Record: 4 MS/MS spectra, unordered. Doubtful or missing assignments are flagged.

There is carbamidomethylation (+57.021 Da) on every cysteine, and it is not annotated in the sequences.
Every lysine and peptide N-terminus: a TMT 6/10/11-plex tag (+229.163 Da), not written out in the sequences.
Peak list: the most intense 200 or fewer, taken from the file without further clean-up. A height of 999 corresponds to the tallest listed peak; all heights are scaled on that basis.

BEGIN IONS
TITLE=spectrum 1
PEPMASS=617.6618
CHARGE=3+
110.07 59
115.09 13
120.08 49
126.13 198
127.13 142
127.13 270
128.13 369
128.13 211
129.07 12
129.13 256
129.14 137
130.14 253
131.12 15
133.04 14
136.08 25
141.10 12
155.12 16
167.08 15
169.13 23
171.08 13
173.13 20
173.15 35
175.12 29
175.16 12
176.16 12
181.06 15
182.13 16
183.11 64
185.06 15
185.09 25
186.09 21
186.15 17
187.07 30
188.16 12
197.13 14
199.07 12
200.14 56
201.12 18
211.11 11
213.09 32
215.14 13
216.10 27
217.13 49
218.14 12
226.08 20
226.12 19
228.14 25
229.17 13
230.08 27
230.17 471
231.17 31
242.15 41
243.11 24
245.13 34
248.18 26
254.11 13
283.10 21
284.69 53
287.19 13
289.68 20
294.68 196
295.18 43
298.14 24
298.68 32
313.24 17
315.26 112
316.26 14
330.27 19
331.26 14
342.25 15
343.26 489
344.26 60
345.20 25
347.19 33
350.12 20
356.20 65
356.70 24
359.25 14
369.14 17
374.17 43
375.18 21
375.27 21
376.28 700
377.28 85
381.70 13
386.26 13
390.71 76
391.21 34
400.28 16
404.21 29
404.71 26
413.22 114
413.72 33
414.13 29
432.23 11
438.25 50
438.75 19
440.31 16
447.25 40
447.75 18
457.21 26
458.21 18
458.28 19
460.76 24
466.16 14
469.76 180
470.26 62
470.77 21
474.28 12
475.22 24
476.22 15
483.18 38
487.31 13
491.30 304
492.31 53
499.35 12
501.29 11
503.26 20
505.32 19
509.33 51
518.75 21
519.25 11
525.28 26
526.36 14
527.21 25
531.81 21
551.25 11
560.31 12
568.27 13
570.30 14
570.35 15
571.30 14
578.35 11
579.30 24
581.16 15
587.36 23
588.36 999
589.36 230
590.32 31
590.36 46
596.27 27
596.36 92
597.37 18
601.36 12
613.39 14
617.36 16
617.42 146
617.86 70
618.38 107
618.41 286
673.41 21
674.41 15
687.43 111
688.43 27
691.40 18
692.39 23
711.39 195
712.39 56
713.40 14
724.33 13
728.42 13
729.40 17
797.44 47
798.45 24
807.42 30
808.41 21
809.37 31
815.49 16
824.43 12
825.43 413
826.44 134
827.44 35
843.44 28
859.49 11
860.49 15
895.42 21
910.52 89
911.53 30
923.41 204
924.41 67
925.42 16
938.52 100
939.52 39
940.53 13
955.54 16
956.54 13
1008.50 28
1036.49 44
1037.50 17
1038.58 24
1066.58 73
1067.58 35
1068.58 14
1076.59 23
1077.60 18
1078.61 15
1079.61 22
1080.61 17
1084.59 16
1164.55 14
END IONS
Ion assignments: 376.28 = y1 | 491.30 = y2 | 588.36 = y3 | 294.68 = y3^2 | 687.43 = y4 | 815.49 = y5 | 343.26 = b1 | 440.31 = b2 | 809.37 = b5 | 923.41 = b6 | 1036.49 = b7 | 1164.55 = b8 | 359.25 = y1-17 | 474.28 = y2-17 | 570.35 = y3-18 | 509.33 = b3-98 | 596.36 = b4-98 | 711.39 = b5-98 | 825.43 = b6-98 | 938.52 = b7-98 | 1066.58 = b8-98 | 315.26 = a1 | 895.42 = a6 | 1008.50 = a7 | 169.13 = internal VP-28 | 185.09 = internal PD-28 | 197.13 = internal VP | 200.14 = internal NL-28 | 213.09 = internal PD | 228.14 = internal NL | 230.08 = internal DN | 242.15 = internal LQ | 356.20 = internal NLQ | 581.16 = internal PS(ph)SDN | 230.17 = cleaved tag | 126.13 = reporter ion | 127.13 = reporter ion | 127.13 = reporter ion | 128.13 = reporter ion | 128.13 = reporter ion | 129.13 = reporter ion | 129.14 = reporter ion | 130.14 = reporter ion | 231.17 = cleaved tag iso1 | 295.18 = y3^2 iso1 | 316.26 = a1 iso1 | 344.26 = b1 iso1 | 377.28 = y1 iso1 | 492.31 = y2 iso1 | 589.36 = y3 iso1 | 590.36 = y3 iso2 | 597.37 = b4-98 iso1 | 688.43 = y4 iso1 | 712.39 = b5-98 iso1 | 713.40 = b5-98 iso2 | 826.44 = b6-98 iso1 | 827.44 = b6-98 iso2 | 924.41 = b6 iso1 | 925.42 = b6 iso2 | 939.52 = b7-98 iso1 | 940.53 = b7-98 iso2 | 1037.50 = b7 iso1 | 1067.58 = b8-98 iso1 | 1068.58 = b8-98 iso2
Peptide candidates:
* LPS(ph)SDNLQVPDK 0.70
* LPSS(ph)DNLQVPDK 0.25
Organism: Mus musculus

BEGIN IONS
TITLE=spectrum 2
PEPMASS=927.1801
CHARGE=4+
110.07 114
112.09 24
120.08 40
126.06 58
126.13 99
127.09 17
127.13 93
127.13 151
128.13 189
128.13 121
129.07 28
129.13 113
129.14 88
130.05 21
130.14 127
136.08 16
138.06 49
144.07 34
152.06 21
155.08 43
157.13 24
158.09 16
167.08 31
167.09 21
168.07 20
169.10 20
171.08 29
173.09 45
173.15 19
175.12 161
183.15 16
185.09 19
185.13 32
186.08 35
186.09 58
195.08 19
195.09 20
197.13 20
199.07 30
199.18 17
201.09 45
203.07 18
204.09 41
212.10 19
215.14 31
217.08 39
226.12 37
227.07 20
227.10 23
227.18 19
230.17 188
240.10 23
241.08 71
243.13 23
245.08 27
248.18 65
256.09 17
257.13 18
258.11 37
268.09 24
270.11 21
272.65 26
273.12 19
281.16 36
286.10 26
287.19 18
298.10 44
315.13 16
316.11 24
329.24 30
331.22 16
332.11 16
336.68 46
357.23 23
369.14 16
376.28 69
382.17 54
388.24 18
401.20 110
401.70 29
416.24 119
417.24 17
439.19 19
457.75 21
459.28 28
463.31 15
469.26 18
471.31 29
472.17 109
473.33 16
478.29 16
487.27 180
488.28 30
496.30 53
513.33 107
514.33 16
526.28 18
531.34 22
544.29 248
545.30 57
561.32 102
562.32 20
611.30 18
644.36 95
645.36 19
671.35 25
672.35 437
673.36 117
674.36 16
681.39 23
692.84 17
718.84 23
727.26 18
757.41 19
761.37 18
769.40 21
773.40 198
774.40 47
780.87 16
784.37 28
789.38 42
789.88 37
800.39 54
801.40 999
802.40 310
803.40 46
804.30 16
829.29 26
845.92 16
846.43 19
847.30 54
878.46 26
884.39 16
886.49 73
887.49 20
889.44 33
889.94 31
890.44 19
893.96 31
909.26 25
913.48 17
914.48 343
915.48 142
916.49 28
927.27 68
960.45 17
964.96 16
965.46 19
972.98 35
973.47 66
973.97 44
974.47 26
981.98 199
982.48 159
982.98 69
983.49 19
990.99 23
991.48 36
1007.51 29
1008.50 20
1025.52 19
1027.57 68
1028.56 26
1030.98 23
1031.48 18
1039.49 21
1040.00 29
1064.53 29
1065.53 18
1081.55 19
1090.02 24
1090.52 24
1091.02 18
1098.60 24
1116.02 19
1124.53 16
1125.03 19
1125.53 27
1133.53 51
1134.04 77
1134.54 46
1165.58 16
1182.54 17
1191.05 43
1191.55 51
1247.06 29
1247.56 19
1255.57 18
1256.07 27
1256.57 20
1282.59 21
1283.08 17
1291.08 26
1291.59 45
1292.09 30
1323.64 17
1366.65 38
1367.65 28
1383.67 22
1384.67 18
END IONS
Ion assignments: 175.12 = y1 | 331.22 = y2 | 611.30 = y4 | 287.19 = b1 | 416.24 = b2 | 487.27 = b3 | 544.29 = b4 | 672.35 = b5 | 801.40 = b6 | 914.48 = b7 | 1027.57 = b8 | 1098.60 = b9 | 158.09 = y1-17 | 513.33 = y4-98 | 1383.67 = y13-98 | 789.38 = y15-98^2 | 845.92 = y16-98^2 | 889.44 = y17-98^2 | 981.98 = y19-98^2 | 1039.49 = y20-98^2 | 1090.02 = y21-98^2 | 1133.53 = y22-98^2 | 1191.05 = y23-98^2 | 1291.08 = y25-98^2 | 469.26 = b3-18 | 526.28 = b4-18 | 784.37 = b6-17 | 388.24 = a2 | 459.28 = a3 | 644.36 = a5 | 773.40 = a6 | 886.49 = a7 | 127.09 = internal GP-28 | 129.07 = internal AG | 155.08 = internal GP | 157.13 = internal LA-28 | 167.09 = internal GH-28 | 173.09 = internal EA-28 | 185.13 = internal LA | 186.09 = internal GQ | 195.09 = internal GH | 199.07 = internal TD-18 | 199.18 = internal LL-28 | 201.09 = internal EA | 203.07 = internal DS | 212.10 = internal GPG | 215.14 = internal EL-28 | 217.08 = internal TD | 227.07 = internal ED-18 | 227.18 = internal LL | 240.10 = internal QE-18 | 243.13 = internal EL | 245.08 = internal ED | 257.13 = internal AGQ | 258.11 = internal QE | 273.12 = internal GQS | 298.10 = internal AED-18 | 315.13 = internal GQE | 316.11 = internal AED | 332.11 = internal EDS | 110.07 = immonium H | 112.09 = immonium R-17 | 230.17 = cleaved tag | 126.13 = reporter ion | 127.13 = reporter ion | 127.13 = reporter ion | 128.13 = reporter ion | 128.13 = reporter ion | 129.13 = reporter ion | 129.14 = reporter ion | 130.14 = reporter ion | 417.24 = b2 iso1 | 488.28 = b3 iso1 | 514.33 = y4-98 iso1 | 545.30 = b4 iso1 | 645.36 = a5 iso1 | 673.36 = b5 iso1 | 674.36 = b5 iso2 | 774.40 = a6 iso1 | 789.88 = y15-98^2 iso1 | 802.40 = b6 iso1 | 803.40 = b6 iso2 | 846.43 = y16-98^2 iso1 | 887.49 = a7 iso1 | 889.94 = y17-98^2 iso1 | 890.44 = y17-98^2 iso2 | 915.48 = b7 iso1 | 916.49 = b7 iso2 | 982.48 = y19-98^2 iso1 | 982.98 = y19-98^2 iso2 | 983.49 = y19-98^2 iso3 | 1028.56 = b8 iso1 | 1040.00 = y20-98^2 iso1 | 1090.52 = y21-98^2 iso1 | 1091.02 = y21-98^2 iso2 | 1134.04 = y22-98^2 iso1 | 1134.54 = y22-98^2 iso2 | 1191.55 = y23-98^2 iso1 | 1291.59 = y25-98^2 iso1 | 1292.09 = y25-98^2 iso2 | 1384.67 = y13-98 iso1
Peptide candidates:
* GEAGQELLAEDSTDGQSLGHSNTGPGNQDS(ph)LRR 0.65
* GEAGQELLAEDSTDGQSLGHS(ph)NTGPGNQDSLRR 0.20
* GEAGQELLAEDSTDGQSLGHSNT(ph)GPGNQDSLRR 0.10
Organism: Mus musculus

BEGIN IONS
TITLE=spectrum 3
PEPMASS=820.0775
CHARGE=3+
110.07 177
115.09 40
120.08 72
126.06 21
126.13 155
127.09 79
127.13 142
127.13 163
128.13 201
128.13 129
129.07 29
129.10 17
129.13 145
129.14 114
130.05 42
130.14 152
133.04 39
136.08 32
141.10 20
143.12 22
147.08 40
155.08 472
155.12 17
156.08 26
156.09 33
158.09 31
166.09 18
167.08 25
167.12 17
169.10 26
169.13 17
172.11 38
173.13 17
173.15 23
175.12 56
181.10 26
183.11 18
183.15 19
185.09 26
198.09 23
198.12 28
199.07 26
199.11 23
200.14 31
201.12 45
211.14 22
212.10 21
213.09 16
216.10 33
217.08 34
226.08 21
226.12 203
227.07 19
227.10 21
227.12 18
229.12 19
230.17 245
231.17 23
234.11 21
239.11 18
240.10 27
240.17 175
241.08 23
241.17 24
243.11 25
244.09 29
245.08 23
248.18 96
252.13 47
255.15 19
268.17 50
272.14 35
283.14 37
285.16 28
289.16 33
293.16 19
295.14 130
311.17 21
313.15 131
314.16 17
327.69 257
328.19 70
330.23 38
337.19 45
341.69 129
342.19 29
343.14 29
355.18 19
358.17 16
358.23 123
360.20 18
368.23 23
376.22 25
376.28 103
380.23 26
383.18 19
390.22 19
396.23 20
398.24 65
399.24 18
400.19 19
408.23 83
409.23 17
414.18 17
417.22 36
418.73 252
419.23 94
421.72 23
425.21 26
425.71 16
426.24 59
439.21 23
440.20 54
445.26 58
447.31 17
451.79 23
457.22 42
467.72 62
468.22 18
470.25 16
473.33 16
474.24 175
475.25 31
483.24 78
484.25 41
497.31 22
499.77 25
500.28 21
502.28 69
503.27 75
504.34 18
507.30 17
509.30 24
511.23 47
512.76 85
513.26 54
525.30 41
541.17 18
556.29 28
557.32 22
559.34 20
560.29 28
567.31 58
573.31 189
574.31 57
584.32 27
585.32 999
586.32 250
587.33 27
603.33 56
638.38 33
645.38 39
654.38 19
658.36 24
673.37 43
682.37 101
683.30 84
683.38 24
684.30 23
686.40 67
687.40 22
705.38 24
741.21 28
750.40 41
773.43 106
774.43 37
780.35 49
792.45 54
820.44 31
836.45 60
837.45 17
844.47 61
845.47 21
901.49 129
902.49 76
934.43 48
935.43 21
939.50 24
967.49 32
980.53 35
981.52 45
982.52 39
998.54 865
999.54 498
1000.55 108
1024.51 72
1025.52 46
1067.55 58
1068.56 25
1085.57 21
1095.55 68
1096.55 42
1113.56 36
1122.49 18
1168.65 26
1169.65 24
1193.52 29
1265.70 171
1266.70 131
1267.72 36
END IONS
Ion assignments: 175.12 = y1 | 289.16 = y3 | 360.20 = y4 | 417.22 = y5 | 474.24 = y6 | 573.31 = y7 | 686.40 = y8 | 773.43 = y9 | 844.47 = y10 | 901.49 = y11 | 998.54 = y12 | 499.77 = y12^2 | 1168.65 = y14 | 1265.70 = y15 | 358.23 = b1 | 445.26 = b2 | 502.28 = b3 | 683.30 = b4 | 780.35 = b5 | 934.43 = b7 | 1122.49 = b9 | 1193.52 = b10 | 158.09 = y1-17 | 272.14 = y3-17 | 342.19 = y4-18 | 400.19 = y5-17 | 457.22 = y6-17 | 556.29 = y7-17 | 980.53 = y12-18 | 981.52 = y12-17 | 585.32 = b4-98 | 682.37 = b5-98 | 836.45 = b7-98 | 967.49 = b8-98 | 1024.51 = b9-98 | 1095.55 = b10-98 | 330.23 = a1 | 127.09 = internal PG-28 | 129.07 = internal GA | 141.10 = internal AP-28 | 155.08 = internal PG | 169.10 = internal AP | 173.13 = internal SI-28 | 183.11 = internal SI-18 | 183.15 = internal IP-28 | 198.09 = internal GAS-18 | 201.12 = internal SI | 211.14 = internal IP | 216.10 = internal GAS | 226.12 = internal GAP | 243.11 = internal GGAG | 252.13 = internal PPG | 268.17 = internal PGI | 283.14 = internal GAPG | 285.16 = internal VGGA | 313.15 = internal PGAS | 343.14 = internal PGMG | 383.18 = internal PPGM | 414.18 = internal PGMGA | 426.24 = internal PGASI | 440.20 = internal PPGMG | 511.23 = internal PPGMGA | 525.30 = internal PGASIV | 230.17 = cleaved tag | 126.13 = reporter ion | 127.13 = reporter ion | 127.13 = reporter ion | 128.13 = reporter ion | 128.13 = reporter ion | 129.13 = reporter ion | 129.14 = reporter ion | 130.14 = reporter ion | 156.09 = internal PG iso1 | 227.12 = internal GAP iso1 | 231.17 = cleaved tag iso1 | 314.16 = internal PGAS iso1 | 475.25 = y6 iso1 | 500.28 = y12^2 iso1 | 574.31 = y7 iso1 | 586.32 = b4-98 iso1 | 587.33 = b4-98 iso2 | 683.38 = b5-98 iso1 | 684.30 = b4 iso1 | 687.40 = y8 iso1 | 774.43 = y9 iso1 | 837.45 = b7-98 iso1 | 845.47 = y10 iso1 | 902.49 = y11 iso1 | 935.43 = b7 iso1 | 982.52 = y12-17 iso1 | 999.54 = y12 iso1 | 1000.55 = y12 iso2 | 1025.52 = b9-98 iso1 | 1096.55 = b10-98 iso1 | 1169.65 = y14 iso1 | 1266.70 = y15 iso1 | 1267.72 = y15 iso2
Peptide candidates:
* QSGT(ph)PPGMGAPGIPGASIVGGAGGR 0.99
Organism: Mus musculus
Stretches of unproven order: P6-G7, M8-G9, G12-I13

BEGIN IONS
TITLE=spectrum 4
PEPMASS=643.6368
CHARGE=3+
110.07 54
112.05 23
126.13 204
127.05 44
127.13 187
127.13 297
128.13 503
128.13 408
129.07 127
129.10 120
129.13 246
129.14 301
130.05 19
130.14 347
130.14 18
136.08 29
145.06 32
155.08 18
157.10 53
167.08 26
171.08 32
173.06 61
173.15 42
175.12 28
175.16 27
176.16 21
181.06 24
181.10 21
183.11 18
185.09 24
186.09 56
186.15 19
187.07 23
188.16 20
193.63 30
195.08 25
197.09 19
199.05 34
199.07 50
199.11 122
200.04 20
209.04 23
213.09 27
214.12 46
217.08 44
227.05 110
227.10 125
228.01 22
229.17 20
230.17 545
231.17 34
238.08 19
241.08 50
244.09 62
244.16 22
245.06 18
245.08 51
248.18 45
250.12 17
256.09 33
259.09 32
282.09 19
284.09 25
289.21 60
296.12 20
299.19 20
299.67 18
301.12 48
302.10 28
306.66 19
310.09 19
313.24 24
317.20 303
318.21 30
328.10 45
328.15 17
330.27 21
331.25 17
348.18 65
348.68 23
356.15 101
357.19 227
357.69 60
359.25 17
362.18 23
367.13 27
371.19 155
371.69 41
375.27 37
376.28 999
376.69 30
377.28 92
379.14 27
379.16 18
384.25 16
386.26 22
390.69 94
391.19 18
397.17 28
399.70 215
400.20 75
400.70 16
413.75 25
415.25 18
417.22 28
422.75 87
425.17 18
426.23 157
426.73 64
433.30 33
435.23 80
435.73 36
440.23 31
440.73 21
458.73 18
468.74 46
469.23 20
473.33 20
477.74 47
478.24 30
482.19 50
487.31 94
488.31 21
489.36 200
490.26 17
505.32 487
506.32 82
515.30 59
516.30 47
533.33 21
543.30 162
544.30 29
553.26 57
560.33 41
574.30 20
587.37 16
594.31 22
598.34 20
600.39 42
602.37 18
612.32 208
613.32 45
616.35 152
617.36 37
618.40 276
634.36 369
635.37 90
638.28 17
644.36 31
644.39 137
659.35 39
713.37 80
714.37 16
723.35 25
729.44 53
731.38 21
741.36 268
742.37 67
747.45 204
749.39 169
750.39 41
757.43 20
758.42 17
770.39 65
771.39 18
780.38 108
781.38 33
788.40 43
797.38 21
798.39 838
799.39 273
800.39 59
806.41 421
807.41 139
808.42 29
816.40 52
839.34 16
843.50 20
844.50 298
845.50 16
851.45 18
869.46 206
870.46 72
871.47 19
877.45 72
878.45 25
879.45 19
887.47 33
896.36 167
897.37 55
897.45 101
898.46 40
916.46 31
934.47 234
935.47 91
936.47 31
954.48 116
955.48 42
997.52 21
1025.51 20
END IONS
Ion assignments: 376.28 = y1 | 505.32 = y2 | 634.36 = y3 | 749.39 = y4 | 806.41 = y5 | 877.45 = y6 | 934.47 = y7 | 317.20 = b1 | 543.30 = b3 | 839.34 = b5 | 896.36 = b6 | 359.25 = y1-17 | 487.31 = y2-18 | 244.16 = y2-18^2 | 616.35 = y3-18 | 731.38 = y4-18 | 788.40 = y5-18 | 916.46 = y7-18 | 458.73 = y7-18^2 | 612.32 = b4-98 | 741.36 = b5-98 | 798.39 = b6-98 | 897.45 = b7-98 | 954.48 = b8-98 | 1025.51 = b9-98 | 289.21 = a1 | 386.26 = a2 | 515.30 = a3 | 129.07 = internal GA | 129.10 = internal GV-28 | 145.06 = internal GD-28 | 157.10 = internal GV | 173.06 = internal GD | 186.09 = internal GAG | 187.07 = internal EG | 199.11 = internal PE-28 | 214.12 = internal GVG | 217.08 = internal DE-28 | 227.10 = internal PE | 241.08 = internal EE-18 | 244.09 = internal AGD | 245.08 = internal DE | 259.09 = internal EE | 284.09 = internal GDE-18 | 301.12 = internal GAGD | 302.10 = internal GDE | 230.17 = cleaved tag | 126.13 = reporter ion | 127.13 = reporter ion | 127.13 = reporter ion | 128.13 = reporter ion | 128.13 = reporter ion | 129.13 = reporter ion | 129.14 = reporter ion | 130.14 = reporter ion | 130.14 = reporter ion | 231.17 = cleaved tag iso1 | 318.21 = b1 iso1 | 377.28 = y1 iso1 | 488.31 = y2-18 iso1 | 506.32 = y2 iso1 | 544.30 = b3 iso1 | 613.32 = b4-98 iso1 | 617.36 = y3-18 iso1 | 635.37 = y3 iso1 | 742.37 = b5-98 iso1 | 750.39 = y4 iso1 | 799.39 = b6-98 iso1 | 800.39 = b6-98 iso2 | 807.41 = y5 iso1 | 808.42 = y5 iso2 | 878.45 = y6 iso1 | 879.45 = y6 iso2 | 897.37 = b6 iso1 | 898.46 = b7-98 iso1 | 935.47 = y7 iso1 | 936.47 = y7 iso2 | 955.48 = b8-98 iso1
Peptide candidates:
* SPES(ph)EGVGAGDEEK 0.99
Organism: Mus musculus
Stretches of unproven order: P2-E3, S4-E5

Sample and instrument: Sample: Mus musculus. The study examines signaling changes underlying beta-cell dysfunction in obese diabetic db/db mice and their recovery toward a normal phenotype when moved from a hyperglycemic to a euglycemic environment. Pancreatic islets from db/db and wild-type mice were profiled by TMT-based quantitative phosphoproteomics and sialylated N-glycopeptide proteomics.